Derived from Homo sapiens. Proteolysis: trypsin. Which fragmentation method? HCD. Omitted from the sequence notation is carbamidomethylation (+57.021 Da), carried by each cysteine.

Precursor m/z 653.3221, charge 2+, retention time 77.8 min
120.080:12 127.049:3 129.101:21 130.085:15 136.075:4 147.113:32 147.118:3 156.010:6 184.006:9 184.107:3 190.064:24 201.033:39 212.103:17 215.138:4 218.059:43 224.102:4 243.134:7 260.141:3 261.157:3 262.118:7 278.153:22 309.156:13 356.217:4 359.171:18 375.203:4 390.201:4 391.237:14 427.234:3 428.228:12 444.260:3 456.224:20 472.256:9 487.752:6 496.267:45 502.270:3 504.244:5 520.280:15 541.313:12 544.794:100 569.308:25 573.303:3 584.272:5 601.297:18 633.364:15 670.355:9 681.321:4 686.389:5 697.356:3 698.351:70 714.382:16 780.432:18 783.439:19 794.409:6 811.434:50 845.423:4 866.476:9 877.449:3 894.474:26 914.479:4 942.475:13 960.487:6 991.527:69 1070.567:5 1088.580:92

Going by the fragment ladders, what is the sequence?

Converting the precursor at m/z 653.3221 (2+) to neutral mass gives 1304.630 Da.

The y ions, taken from the C-terminus, build up from water plus a proton (19.018):
y1 147.113: +128.095 = K
y2 278.153: +131.040 = M
y3 391.237: +113.084 = L/I
y4 520.280: +129.043 = E
y5 633.364: +113.084 = L/I
y6 780.432: +147.068 = F
y7 894.474: +114.042 = N
y8 991.527: +97.053 = P
y9 1088.580: +97.053 = P
Step from the final y ion to the whole peptide (MH+): 217.06 = a mass that would fit C(+57.02) + G

These singly charged ions give only part of the sequence: (217.06 Da)PPNFLELMK. L = Leu or Ile.

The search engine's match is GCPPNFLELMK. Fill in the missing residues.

217.06: GC[Carbamidomethyl], 217.052 by calculation
The peptide's calculated mass is 1304.626 Da.

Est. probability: 99%
Identified fragments: 120.080: F immonium; 129.101: y1-H2O; 130.085: y1-NH3; 147.113: y1; 184.107: int PN-CO; 190.064: a2; 212.103: int PN; 215.138: int LE-CO; 218.059: b2; 243.134: int LE; 260.141: y2-H2O; 261.157: int FL; 262.118: int NF; 278.153: y2; 309.156: int PPN; 356.217: int LEL; 359.171: int PNF; 375.203: int NFL; 390.201: int FLE; 391.237: y3; 456.224: int PPNF; 472.256: int PNFL; 487.752: y8-NH3^2; 496.267: y8^2; 502.270: y4-H2O; 504.244: int NFLE; 520.280: y4; 544.794: y9^2; 569.308: int PPNFL; 601.297: int PNFLE; 633.364: y5; 698.351: int PPNFLE; 714.382: int PNFLEL; 780.432: y6; 877.449: y7-NH3; 894.474: y7; 991.527: y8; 1070.567: y9-H2O; 1088.580: y9